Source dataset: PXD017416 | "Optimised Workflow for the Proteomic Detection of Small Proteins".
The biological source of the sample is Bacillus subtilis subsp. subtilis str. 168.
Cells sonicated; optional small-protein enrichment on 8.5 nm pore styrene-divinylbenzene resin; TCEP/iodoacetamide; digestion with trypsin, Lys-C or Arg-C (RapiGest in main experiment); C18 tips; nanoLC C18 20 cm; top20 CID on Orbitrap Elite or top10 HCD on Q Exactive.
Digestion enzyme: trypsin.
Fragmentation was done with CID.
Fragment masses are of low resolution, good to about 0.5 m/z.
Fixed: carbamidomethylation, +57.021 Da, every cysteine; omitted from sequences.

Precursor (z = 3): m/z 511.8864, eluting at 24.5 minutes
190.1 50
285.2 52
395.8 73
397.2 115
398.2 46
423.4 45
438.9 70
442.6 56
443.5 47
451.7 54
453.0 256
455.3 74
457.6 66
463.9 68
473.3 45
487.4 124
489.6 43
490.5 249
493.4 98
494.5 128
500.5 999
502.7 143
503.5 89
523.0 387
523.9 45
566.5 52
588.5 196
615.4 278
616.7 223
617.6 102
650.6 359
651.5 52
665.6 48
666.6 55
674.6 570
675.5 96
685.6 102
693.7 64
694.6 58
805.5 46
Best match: WN(+0.98)GMAKTECGLHE, probability 98%
Modified residues: deamidation on N2 | Formula: C64H96N18O22S2 | Share of listed intensity explained: 36% | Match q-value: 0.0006 | Species: Bacillus subtilis | Measured neutral mass: 1532.637 Da
Fragment ions: 674.6 is y12++, 523.0 is y9++, 615.4 is y5, 490.5 is b4, 588.5 is y10++, 487.4 is y8++, 455.3 is y4, 395.8 is b7++, 423.4 is y7++, 473.3 is b4-NH3